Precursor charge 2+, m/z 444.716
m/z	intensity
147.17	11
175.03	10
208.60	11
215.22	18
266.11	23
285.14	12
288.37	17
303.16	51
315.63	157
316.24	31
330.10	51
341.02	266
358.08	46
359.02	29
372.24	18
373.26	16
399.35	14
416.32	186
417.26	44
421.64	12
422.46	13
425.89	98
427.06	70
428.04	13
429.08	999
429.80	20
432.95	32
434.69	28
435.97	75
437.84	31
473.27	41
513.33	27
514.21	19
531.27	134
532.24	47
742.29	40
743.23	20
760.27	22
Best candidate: GS(ph)FGTVLK, 45%; else GSFGT(ph)VLK, 15%; else QESQGPSR, 10%; else something else, 30%
Neutral mass: 887.417 Da
Fragment matches, assuming the first: 341.02 y3-H2O, 416.32 y7++, 429.08 b4, 531.27 b6-H3PO4, 532.24 b6-H3PO4 13C, 742.29 b7, 743.23 b7 13C

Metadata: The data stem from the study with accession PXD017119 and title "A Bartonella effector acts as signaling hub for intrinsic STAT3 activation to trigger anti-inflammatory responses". This one is from Mus musculus. Sample details: strain: JAWS II; extract: TiO2 phosphopeptide enrichment. MS/MS acquired on LTQ Orbitrap Elite. Fragment tolerance: 0.5 m/z.